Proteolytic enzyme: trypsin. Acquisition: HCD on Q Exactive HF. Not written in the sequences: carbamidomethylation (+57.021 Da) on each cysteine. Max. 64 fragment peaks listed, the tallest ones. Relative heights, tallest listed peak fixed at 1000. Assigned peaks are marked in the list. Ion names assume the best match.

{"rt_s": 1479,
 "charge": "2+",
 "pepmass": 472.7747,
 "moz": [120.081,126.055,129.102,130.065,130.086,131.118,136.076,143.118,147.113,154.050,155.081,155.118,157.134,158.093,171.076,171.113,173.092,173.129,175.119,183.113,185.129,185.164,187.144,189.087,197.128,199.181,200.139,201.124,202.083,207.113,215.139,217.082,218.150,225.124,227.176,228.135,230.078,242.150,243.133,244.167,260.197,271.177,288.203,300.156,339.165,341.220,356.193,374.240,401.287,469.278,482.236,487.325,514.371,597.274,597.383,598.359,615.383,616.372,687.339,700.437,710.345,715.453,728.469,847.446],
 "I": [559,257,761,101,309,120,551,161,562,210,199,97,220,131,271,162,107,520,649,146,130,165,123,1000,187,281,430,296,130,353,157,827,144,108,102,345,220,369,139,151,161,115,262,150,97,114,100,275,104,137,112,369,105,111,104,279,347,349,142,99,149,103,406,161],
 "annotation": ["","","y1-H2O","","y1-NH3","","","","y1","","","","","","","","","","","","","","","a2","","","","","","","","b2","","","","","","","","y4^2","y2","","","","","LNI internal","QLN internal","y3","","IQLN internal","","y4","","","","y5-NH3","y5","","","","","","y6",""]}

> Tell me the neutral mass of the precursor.
It comes to 943.535 Da, via (m/z − 1.00728) × 2.

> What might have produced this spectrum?
SEIQLNIK (confident, 99%)

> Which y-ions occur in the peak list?
y1, y2, y3, y4, y5 and y6.

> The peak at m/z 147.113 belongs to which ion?
You are looking at y1 at m/z 147.113, which corresponds to the last residue (K), charge 1+.

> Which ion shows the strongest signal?
For m/z 189.087, the assignment is a2: the first 2 residues (SE), charge 1+, minus CO.

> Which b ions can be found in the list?
b2.